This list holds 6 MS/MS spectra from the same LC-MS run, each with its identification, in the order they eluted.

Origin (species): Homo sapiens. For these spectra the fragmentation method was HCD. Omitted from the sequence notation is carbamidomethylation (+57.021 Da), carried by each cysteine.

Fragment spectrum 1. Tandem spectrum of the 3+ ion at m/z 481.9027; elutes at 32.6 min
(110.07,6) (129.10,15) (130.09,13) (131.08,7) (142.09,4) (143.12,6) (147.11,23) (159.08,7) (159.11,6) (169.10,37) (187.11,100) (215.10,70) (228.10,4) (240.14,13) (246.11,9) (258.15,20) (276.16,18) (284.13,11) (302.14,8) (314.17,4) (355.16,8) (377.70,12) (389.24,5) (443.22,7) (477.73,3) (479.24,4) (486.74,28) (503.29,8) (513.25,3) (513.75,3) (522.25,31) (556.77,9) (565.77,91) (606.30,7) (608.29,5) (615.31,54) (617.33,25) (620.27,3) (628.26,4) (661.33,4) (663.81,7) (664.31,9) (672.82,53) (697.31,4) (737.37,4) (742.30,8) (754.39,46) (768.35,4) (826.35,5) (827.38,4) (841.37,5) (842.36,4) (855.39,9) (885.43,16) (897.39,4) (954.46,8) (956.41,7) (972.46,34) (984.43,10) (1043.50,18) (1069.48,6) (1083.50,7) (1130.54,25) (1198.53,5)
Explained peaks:
  147.11 y1+
  276.16 y2+
  389.24 y3+
  503.29 y4+
  617.33 y5+
  754.39 y6+
  377.70 y6++
  885.43 y7+
  443.22 y7++
  972.46 y8+
  486.74 y8++
  1043.50 y9+
  522.25 y9++
  1130.54 y10+
  565.77 y10++
  615.31 y11++
  672.82 y12++
  215.10 b2+
  314.17 b3+
  827.38 b8+
  129.10 y1-H2O+
  130.09 y1-NH3+
  258.15 y2-H2O+
  737.37 y6-NH3+
  954.46 y8-H2O+
  477.73 y8-H2O++
  513.25 y9-H2O++
  556.77 y10-H2O++
  606.30 y11-H2O++
  663.81 y12-H2O++
  664.31 y12-NH3++
  187.11 a2+
  131.08 int(SA-CO)
  159.08 int(SA)
  228.10 int(SAS-H2O)
  246.11 int(SAS)
  284.13 int(DVS-H2O)
  302.14 int(DVS)
  110.07 H immonium
  513.75 y9-H2O++ iso1
Ranked matches:
#1 VDVSASMHNNIEK (prob. 0.99)
Elemental formula: C59H98N18O22S

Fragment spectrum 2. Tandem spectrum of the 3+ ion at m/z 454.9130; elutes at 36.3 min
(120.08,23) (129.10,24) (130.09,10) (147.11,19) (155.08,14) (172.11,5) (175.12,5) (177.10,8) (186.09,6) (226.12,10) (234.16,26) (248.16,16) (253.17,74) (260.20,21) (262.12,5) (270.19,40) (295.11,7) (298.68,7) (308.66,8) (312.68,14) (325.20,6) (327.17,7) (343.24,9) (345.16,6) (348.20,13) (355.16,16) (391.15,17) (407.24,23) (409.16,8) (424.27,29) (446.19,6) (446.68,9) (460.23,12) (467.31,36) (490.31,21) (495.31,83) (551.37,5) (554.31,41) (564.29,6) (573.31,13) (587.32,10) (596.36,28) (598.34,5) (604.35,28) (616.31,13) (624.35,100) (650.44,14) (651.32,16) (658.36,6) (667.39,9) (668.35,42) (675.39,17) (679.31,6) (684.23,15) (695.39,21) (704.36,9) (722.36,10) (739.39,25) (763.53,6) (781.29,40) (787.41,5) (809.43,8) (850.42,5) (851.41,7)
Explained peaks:
  147.11 y1+
  260.20 y2+
  407.24 y3+
  554.31 y4+
  668.35 y5+
  739.39 y6+
  270.19 b2+
  424.27 b4+
  495.31 b5+
  248.16 b5++
  624.35 b6+
  312.68 b6++
  695.39 b7+
  348.20 b7++
  809.43 b8+
  129.10 y1-H2O+
  130.09 y1-NH3+
  343.24 y3-CH4SO+
  490.31 y4-CH4SO+
  604.35 y5-CH4SO+
  651.32 y5-NH3+
  675.39 y6-CH4SO+
  722.36 y6-NH3+
  850.42 y7-H2O+
  851.41 y7-NH3+
  253.17 b2-NH3+
  175.12 b3-H2O++
  467.31 a5+
  596.36 a6+
  667.39 a7+
  155.08 int(PG)
  186.09 int(AN)
  226.12 int(PGA)
  262.12 int(NF)
  295.11 int(FM[+15.9949])
  355.16 int(PGAE)
  409.16 int(NFM[+15.9949])
  120.08 F immonium
Ranked matches:
#1 LRPGAEANFM[+15.9949]LK (prob. 0.99)
Elemental formula: C60H99N17O17S

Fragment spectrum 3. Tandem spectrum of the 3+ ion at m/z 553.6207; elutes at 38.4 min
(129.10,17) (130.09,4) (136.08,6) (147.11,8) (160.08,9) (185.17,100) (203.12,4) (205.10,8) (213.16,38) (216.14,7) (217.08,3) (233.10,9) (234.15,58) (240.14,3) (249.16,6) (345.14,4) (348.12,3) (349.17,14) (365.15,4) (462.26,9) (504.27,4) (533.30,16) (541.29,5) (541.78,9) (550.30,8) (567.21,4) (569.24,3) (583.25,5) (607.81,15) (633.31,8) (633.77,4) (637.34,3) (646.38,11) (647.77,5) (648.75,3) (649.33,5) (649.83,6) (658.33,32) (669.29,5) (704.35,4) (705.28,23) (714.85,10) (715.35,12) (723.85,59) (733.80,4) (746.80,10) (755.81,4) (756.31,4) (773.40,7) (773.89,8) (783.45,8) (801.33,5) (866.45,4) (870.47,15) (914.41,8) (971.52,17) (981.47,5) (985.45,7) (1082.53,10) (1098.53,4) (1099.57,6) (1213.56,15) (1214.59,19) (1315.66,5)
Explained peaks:
  147.11 y1+
  234.15 y2+
  349.17 y3+
  462.26 y4+
  533.30 y5+
  646.38 y6+
  870.47 y8+
  971.52 y9+
  550.30 y10++
  607.81 y11++
  1315.66 y12+
  658.33 y12++
  723.85 y13++
  773.40 y14++
  213.16 b2+
  129.10 y1-H2O+
  130.09 y1-NH3+
  216.14 y2-H2O+
  541.29 y10-H2O++
  541.78 y10-NH3++
  649.33 y12-H2O++
  714.85 y13-H2O++
  715.35 y13-NH3++
  704.35 b13-H2O++
  185.17 a2+
  205.10 int(MT-CO)
  217.08 int(TD)
  233.10 int(MT)
  345.14 int(TDQ)
  348.12 int(MTD)
  649.83 y12-H2O++ iso1
  773.89 y14++ iso1
Ranked matches:
#1 LVMTDQTSHLALDSK (prob. 0.99)
Elemental formula: C70H119N19O25S

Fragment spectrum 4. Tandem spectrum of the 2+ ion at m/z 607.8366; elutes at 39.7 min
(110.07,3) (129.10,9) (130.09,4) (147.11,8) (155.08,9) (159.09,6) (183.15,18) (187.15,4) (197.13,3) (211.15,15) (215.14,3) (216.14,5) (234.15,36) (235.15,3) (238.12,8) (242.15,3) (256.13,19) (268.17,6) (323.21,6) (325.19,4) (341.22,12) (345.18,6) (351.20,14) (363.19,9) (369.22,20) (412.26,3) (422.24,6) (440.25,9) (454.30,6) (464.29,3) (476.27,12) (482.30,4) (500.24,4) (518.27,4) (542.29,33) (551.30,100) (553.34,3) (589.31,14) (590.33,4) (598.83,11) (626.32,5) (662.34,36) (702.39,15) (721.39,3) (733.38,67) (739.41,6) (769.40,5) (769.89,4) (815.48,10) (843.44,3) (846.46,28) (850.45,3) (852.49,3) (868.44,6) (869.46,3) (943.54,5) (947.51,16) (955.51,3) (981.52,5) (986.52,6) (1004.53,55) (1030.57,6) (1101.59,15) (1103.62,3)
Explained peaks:
  147.11 y1+
  234.15 y2+
  363.19 y3+
  476.27 y4+
  662.34 y6+
  733.38 y7+
  846.46 y8+
  947.51 y9+
  1004.53 y10+
  1101.59 y11+
  551.30 y11++
  211.15 b2+
  268.17 b3+
  369.22 b4+
  482.30 b5+
  553.34 b6+
  739.41 b8+
  852.49 b9+
  981.52 b10+
  130.09 y1-NH3+
  216.14 y2-H2O+
  345.18 y3-H2O+
  986.52 y10-H2O+
  542.29 y11-H2O++
  351.20 b4-H2O+
  464.29 b5-H2O+
  721.39 b8-H2O+
  183.15 a2+
  341.22 a4+
  454.30 a5+
  598.83 p-H2O++
  238.12 int(PGT-H2O)
  256.13 int(PGT)
  440.25 int(PGTIA)
Ranked matches:
#1 LPGTIAGEIESK (prob. 0.99)
Elemental formula: C53H91N13O19

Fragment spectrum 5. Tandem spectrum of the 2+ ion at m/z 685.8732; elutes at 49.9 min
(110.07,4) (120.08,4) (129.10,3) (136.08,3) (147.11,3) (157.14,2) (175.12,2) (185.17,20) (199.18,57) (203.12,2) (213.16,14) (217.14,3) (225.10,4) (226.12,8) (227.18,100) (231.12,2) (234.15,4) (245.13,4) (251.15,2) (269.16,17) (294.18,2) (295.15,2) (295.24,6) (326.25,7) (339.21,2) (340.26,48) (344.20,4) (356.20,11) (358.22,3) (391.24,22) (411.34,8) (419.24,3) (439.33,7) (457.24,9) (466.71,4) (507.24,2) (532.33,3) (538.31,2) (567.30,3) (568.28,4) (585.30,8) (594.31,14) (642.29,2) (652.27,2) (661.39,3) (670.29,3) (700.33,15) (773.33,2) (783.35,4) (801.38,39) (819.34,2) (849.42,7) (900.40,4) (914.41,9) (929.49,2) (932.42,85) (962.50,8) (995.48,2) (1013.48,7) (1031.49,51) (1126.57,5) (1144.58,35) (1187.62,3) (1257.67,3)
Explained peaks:
  269.16 y2+
  356.20 y3+
  457.24 y4+
  585.30 y5+
  700.33 y6+
  801.38 y7+
  932.42 y8+
  466.71 y8++
  1031.49 y9+
  1144.58 y10+
  1257.67 y11+
  227.18 b2+
  340.26 b3+
  439.33 b4+
  251.15 y2-H2O+
  567.30 y5-H2O+
  568.28 y5-NH3+
  914.41 y8-H2O+
  1013.48 y9-H2O+
  507.24 y9-H2O++
  1126.57 y10-H2O+
  199.18 a2+
  411.34 a4+
  185.17 int(LV-CO)
  203.12 int(VM-CO)
  213.16 int(LV)
  225.10 int(SH)
  231.12 int(VM)
  326.25 int(LLV)
  344.20 int(LVM)
  110.07 H immonium
Ranked matches:
#1 LLLVMTDQTSHL (prob. 0.99)
Elemental formula: C60H103N15O19S

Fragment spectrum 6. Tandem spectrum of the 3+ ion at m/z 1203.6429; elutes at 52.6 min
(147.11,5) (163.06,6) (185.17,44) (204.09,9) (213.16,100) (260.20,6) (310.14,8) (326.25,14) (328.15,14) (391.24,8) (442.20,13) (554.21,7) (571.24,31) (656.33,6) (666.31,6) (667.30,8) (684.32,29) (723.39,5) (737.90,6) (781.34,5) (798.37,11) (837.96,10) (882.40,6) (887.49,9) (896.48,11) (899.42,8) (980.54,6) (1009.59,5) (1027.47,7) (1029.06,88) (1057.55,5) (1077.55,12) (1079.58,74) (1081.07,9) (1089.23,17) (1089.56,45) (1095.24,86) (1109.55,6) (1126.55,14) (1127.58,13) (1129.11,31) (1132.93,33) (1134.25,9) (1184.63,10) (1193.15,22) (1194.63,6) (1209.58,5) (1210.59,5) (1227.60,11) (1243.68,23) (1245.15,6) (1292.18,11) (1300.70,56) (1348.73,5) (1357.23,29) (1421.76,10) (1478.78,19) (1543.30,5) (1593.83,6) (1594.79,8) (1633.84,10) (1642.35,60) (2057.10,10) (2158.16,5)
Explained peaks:
  147.11 y1+
  260.20 y2+
  391.24 y3+
  723.39 y6+
  1077.55 y10+
  737.90 y13++
  837.96 y15++
  887.49 y16++
  980.54 y18++
  2057.10 y19+
  1029.06 y19++
  2158.16 y20+
  1079.58 y20++
  1129.11 y21++
  1193.15 y22++
  1243.68 y23++
  1300.70 y24++
  1357.23 y25++
  1421.76 y26++
  1478.78 y27++
  1543.30 y28++
  1593.83 y29++
  1642.35 y30++
  1095.24 y30+++
  1132.93 y31+++
  213.16 b2+
  326.25 b3+
  896.48 b8+
  1184.63 y22-NH3++
  1292.18 y24-NH3++
  1348.73 y25-NH3++
  1633.84 y30-NH3++
  185.17 a2+
  310.14 int(PTE-H2O)
  328.15 int(PTE)
  442.20 int(PTEN)
  571.24 int(PTENE)
  684.32 int(PTENEI)
Ranked matches:
#1 VIIPTENEINTQVTPGEVSIQLRPGAEANFMLK (prob. 0.99)
Elemental formula: C159H262N42O51S